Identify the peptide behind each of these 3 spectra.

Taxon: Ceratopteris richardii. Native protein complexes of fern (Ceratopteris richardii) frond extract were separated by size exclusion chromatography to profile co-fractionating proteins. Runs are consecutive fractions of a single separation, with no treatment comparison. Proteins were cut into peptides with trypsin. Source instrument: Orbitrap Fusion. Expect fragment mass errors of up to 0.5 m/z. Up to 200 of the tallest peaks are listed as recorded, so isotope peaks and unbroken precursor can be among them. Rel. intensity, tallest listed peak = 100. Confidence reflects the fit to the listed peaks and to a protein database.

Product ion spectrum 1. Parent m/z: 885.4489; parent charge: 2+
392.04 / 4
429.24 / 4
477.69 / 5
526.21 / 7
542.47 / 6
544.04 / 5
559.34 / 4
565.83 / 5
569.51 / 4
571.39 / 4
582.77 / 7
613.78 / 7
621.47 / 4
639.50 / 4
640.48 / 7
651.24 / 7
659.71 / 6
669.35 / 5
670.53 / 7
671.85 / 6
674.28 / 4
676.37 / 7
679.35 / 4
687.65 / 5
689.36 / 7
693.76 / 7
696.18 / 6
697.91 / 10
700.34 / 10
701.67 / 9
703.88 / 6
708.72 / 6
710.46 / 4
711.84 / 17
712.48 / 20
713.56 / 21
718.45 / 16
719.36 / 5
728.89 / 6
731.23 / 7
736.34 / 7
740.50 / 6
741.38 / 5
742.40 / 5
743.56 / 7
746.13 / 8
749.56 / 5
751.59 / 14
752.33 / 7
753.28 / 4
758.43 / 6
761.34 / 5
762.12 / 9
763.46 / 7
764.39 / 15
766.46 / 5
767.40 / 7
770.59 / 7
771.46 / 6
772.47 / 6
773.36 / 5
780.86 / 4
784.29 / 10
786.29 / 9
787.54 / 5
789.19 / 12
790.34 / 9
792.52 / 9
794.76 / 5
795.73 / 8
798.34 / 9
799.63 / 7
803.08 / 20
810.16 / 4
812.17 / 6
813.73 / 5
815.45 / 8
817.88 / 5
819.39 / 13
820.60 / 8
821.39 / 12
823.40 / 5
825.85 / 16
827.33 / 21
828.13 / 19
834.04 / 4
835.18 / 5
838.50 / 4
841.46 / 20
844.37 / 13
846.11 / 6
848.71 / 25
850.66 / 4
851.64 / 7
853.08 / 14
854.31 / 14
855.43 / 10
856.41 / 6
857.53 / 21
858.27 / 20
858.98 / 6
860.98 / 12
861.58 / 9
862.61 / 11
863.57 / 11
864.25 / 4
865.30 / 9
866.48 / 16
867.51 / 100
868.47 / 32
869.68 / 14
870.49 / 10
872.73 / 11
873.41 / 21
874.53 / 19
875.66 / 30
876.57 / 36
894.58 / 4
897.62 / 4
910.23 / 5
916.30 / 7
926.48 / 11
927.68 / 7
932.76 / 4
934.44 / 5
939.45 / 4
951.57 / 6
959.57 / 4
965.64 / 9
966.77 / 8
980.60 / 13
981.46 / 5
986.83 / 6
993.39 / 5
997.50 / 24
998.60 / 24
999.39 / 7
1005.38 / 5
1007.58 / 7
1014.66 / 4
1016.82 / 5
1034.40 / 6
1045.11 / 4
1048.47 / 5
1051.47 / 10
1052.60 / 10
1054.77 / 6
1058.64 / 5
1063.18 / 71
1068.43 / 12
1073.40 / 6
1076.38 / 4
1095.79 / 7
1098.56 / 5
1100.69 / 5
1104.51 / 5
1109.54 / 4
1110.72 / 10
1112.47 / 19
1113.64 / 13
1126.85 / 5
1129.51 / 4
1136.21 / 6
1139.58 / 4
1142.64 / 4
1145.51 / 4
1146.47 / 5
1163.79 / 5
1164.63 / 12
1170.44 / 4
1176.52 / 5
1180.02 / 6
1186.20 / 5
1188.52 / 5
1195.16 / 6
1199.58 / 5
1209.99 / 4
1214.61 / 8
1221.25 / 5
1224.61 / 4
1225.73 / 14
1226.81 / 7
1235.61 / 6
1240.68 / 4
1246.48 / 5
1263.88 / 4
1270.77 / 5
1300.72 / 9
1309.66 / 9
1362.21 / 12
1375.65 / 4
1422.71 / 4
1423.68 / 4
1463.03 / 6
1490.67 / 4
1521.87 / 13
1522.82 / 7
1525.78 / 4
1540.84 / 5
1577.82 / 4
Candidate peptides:
1) DLDSLLDAHAYHAVTK isolated at M+1 [99%]
Intensity explained: 12%; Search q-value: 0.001
Interpreted peaks:
700.34 → y6-H2O
713.56 → y13 2+
718.45 → y6
719.36 → y6 isotope
789.19 → y7
926.48 → y8
927.68 → y8 isotope
980.60 → b9
981.46 → b9 isotope
997.50 → y9
1051.47 → b10
1112.47 → y10
1113.64 → y10 isotope
1214.61 → b11
1225.73 → y11
1226.81 → y11 isotope
1422.71 → b13
1423.68 → b13 isotope
1521.87 → b14
1540.84 → y14

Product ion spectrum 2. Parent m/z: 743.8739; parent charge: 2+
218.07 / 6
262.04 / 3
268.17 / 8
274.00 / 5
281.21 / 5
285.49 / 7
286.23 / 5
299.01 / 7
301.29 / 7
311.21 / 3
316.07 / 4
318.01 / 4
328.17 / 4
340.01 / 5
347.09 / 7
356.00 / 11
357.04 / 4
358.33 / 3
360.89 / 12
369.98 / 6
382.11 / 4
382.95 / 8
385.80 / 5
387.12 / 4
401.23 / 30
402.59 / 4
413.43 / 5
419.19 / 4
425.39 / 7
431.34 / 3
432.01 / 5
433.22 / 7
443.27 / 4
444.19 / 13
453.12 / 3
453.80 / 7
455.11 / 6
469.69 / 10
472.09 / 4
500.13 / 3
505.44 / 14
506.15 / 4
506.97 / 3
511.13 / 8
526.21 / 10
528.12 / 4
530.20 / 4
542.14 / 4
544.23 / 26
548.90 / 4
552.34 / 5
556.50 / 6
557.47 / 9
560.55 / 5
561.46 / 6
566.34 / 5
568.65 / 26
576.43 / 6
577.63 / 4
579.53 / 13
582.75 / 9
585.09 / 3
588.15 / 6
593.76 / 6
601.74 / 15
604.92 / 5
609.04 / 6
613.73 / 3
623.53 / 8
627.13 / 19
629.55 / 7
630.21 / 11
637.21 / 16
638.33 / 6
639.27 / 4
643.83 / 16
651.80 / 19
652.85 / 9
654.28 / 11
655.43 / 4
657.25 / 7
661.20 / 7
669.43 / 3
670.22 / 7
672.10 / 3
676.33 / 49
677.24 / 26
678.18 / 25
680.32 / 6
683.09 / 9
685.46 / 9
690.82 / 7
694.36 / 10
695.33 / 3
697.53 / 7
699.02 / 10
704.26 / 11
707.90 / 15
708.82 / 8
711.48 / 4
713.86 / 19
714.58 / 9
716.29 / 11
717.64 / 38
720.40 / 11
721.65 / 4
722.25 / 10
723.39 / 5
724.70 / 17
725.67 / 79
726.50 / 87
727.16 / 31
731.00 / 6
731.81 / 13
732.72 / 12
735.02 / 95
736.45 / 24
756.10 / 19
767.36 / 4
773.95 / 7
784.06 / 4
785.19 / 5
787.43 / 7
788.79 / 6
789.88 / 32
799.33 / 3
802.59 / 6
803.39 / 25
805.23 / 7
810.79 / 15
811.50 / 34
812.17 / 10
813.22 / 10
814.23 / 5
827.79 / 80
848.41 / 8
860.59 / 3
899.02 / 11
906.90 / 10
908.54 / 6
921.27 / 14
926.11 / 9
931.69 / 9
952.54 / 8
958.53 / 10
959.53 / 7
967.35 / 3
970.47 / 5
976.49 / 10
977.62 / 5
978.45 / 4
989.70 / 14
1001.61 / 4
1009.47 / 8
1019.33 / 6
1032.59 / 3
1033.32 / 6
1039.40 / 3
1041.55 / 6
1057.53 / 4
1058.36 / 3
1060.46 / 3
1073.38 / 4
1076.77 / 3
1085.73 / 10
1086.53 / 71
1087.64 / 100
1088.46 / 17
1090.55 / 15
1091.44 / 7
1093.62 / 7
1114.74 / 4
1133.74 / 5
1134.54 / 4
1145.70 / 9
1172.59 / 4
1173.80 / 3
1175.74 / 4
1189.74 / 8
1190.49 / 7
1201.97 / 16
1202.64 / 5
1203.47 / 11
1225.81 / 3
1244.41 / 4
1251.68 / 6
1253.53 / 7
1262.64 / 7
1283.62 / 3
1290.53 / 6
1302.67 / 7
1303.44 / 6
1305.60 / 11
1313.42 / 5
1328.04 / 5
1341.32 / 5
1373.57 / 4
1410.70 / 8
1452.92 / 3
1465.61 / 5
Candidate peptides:
1) LATDPEIAPW[Dioxidation]VDK [85%]
Precursor error: -1.3 ppm; Intensity explained: 19%; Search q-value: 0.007
Interpreted peaks:
268.17 → b3-H2O
286.23 → b3
401.23 → b4
579.53 → y4
627.13 → b6
651.80 → y11 2+
676.33 → y5
677.24 → y5 isotope
722.25 → b7-H2O
723.39 → b7-H2O isotope
735.02 → p-H2O 2+
811.50 → b8
908.54 → b9
989.70 → y8
1086.53 → y9
1302.67 → y11
1373.57 → y12

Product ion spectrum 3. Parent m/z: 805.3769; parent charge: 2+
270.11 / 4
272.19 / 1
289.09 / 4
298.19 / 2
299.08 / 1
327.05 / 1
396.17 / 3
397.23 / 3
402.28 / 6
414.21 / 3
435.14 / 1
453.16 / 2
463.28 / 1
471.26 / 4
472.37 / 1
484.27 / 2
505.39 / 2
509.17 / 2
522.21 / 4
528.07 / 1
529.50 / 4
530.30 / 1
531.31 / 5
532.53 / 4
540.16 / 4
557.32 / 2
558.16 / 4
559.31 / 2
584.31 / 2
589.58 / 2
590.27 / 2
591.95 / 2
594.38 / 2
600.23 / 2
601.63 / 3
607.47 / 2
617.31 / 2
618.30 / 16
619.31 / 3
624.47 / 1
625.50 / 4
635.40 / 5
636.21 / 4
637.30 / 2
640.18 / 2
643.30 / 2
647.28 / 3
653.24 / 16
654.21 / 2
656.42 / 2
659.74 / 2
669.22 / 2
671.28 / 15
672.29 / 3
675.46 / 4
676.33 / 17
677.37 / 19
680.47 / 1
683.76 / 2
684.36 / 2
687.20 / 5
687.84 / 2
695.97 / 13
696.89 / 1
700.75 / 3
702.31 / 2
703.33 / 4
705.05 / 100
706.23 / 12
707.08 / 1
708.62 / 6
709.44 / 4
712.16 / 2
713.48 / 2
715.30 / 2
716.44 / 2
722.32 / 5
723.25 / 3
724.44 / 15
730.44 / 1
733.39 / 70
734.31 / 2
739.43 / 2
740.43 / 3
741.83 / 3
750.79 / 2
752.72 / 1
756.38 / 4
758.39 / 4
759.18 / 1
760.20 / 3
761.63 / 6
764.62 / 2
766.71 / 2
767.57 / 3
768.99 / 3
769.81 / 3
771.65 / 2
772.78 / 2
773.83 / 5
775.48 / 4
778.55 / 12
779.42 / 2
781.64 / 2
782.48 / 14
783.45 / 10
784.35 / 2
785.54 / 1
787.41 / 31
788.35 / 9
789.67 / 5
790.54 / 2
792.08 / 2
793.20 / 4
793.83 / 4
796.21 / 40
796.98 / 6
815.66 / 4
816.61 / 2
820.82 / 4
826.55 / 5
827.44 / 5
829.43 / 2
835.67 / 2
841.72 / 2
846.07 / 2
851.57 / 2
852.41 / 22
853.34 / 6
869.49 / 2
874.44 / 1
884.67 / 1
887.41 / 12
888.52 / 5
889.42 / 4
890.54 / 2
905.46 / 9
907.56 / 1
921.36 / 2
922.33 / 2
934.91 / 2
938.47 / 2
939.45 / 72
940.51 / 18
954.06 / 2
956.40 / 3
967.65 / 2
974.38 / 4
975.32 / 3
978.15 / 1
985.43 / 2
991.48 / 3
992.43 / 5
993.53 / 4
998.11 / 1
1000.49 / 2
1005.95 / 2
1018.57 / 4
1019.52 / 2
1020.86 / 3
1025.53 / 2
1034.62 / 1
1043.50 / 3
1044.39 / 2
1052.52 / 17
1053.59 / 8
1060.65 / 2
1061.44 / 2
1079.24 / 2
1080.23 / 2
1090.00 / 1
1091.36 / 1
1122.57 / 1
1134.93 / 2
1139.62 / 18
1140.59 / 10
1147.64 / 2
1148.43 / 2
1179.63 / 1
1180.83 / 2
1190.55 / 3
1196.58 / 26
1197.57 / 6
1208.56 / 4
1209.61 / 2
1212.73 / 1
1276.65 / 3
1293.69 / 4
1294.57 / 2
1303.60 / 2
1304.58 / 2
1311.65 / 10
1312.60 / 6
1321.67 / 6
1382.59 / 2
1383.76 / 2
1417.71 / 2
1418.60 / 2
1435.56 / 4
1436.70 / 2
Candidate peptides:
1) SGGPN[Deamidated]GSISFSSELNR [98%]
Precursor error: +0.8 ppm; Intensity explained: 56%; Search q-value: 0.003
Interpreted peaks:
289.09 → y2
396.17 → b5-H2O
402.28 → y3
414.21 → b5
471.26 → b6
472.37 → b6 isotope
531.31 → y4
540.16 → b7-H2O
558.16 → b7
559.31 → b7 isotope
618.30 → y5
619.31 → y5 isotope
653.24 → b8-H2O
671.28 → b8
672.29 → b8 isotope
695.97 → y13-H2O 2+
705.05 → y13 2+
724.44 → y14-H2O 2+
733.39 → y14 2+
758.39 → b9
796.21 → p-H2O 2+
852.41 → y7
853.34 → y7 isotope
887.41 → b10-H2O
888.52 → b10-H2O isotope
905.46 → b10
939.45 → y8
940.51 → y8 isotope
974.38 → b11-H2O
992.43 → b11
993.53 → b11 isotope
1052.52 → y9
1053.59 → y9 isotope
1139.62 → y10
1140.59 → y10 isotope
1190.55 → b13-H2O
1196.58 → y11
1197.57 → y11 isotope
1208.56 → b13
1209.61 → b13 isotope
1311.65 → y12
1312.60 → y12 isotope
1321.67 → b14
1435.56 → b15
1436.70 → b15 isotope